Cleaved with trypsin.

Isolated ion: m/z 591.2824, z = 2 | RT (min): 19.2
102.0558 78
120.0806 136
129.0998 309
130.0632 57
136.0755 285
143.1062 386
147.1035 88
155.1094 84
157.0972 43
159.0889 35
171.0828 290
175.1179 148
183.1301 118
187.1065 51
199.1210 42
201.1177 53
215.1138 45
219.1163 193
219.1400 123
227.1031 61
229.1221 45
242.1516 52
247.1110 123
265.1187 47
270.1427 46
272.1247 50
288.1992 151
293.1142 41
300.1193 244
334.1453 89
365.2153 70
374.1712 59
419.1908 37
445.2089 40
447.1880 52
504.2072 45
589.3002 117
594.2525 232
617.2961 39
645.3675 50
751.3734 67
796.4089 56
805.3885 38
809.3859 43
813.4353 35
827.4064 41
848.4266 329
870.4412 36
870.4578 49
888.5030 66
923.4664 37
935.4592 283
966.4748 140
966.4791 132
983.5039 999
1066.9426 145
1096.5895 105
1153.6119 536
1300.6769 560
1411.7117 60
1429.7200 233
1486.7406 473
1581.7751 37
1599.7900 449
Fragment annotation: 175.1179: y1, 288.1992: y2, 751.3734: y6, 848.4266: y7, 935.4592: y8, 247.1110: b2, 334.1453: b3, 270.1427: b3-CH4SO, 219.1163: a2, 120.0806: imm(F)
Best candidate: M(+15.99)VSPSFNDIR
Confidence: 0.99
Precursor mass error: -3.7 ppm; Bond coverage: 5 of 9; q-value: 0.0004; Measured neutral mass: 1180.550 Da; Order not fixed by the main ion series: M1-V2, S5-D8